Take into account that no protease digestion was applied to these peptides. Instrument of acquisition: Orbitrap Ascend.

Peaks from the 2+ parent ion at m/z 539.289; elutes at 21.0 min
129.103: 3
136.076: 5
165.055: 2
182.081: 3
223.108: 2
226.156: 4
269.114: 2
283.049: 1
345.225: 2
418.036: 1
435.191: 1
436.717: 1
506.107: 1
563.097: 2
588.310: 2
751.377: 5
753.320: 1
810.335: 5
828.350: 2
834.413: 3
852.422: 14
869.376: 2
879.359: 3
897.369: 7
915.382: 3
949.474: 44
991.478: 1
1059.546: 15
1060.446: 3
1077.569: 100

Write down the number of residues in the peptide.
Residues: 9.

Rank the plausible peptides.
KPTYQDRVA
Estimated confidence: 99%
Alternative assignments: none

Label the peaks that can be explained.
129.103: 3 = ?
136.076: 5 = imm(Y)
165.055: 2 = ?
182.081: 3 = ?
223.108: 2 = ?
226.156: 4 = b2
269.114: 2 = ?
283.049: 1 = ?
345.225: 2 = y3
418.036: 1 = ?
435.191: 1 = ?
436.717: 1 = b7-NH3++
506.107: 1 = ?
563.097: 2 = ?
588.310: 2 = y5
751.377: 5 = y6
753.320: 1 = ?
810.335: 5 = ?
828.350: 2 = ?
834.413: 3 = y7-H2O
852.422: 14 = y7
869.376: 2 = ?
879.359: 3 = ?
897.369: 7 = ?
915.382: 3 = ?
949.474: 44 = y8
991.478: 1 = ?
1059.546: 15 = ?
1060.446: 3 = ?
1077.569: 100 = p
Probable co-eluting peptide: YSDRSSGGSY/2 at m/z 539.73, with y1 182.081, y2 269.114, b7 753.320, b8 810.335, y8 828.350, b9 897.369, y9 915.382